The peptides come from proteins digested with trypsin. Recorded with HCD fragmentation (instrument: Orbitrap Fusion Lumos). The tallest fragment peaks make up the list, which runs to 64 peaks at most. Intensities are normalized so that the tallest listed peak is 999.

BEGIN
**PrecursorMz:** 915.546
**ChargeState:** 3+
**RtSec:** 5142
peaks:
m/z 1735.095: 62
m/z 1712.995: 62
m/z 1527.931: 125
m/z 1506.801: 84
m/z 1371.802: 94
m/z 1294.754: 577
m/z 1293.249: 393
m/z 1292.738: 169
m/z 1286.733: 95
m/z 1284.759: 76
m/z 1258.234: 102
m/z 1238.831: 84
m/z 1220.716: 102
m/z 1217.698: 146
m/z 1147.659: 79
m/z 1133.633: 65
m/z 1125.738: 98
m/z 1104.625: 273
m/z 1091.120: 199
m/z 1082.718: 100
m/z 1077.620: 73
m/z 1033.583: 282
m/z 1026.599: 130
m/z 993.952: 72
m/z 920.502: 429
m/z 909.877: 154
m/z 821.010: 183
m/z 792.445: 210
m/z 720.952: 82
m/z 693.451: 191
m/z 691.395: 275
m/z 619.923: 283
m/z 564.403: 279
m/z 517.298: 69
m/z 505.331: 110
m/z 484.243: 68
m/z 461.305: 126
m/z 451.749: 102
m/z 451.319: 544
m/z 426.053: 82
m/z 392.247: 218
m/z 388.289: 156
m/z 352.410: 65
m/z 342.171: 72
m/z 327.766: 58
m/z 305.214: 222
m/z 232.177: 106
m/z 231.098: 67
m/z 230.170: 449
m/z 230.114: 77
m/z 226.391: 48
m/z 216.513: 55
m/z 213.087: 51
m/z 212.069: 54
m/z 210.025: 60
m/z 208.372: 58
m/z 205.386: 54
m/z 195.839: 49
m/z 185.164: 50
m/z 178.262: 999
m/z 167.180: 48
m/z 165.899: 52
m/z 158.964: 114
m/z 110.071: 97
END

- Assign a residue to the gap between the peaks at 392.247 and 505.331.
  Peak-to-peak difference 113.084; matches leucine or isoleucine (L/I), residue mass 113.084.

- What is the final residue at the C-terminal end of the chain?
  That is lysine (K).

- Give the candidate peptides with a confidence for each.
  * (+304.21)-SLGETQLALSSDLK(+304.21)ELK(+304.21) - 99%

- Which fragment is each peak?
  451.319 (y1), 920.502 (b6), 619.923 (y5²⁺), 1033.583 (b7), 564.403 (y2), 691.395 (b4), 1104.625 (b8), 305.214 (cleaved tag), 392.247 (b1), 792.445 (b5), 1091.120 (b15²⁺), 693.451 (y3), 821.010 (y9²⁺), 909.877 (p-NH3³⁺), 1217.698 (b9), 1026.599 (b14²⁺), 1527.931 (y8), 505.331 (b2), 1286.733 (b10-H2O), 1506.801 (b12), 1238.831 (y5), 720.952 (y7²⁺), 1147.659 (b16²⁺), 230.114 (int. TQ), 231.098 (int. ET), 213.087 (int. ET-H2O)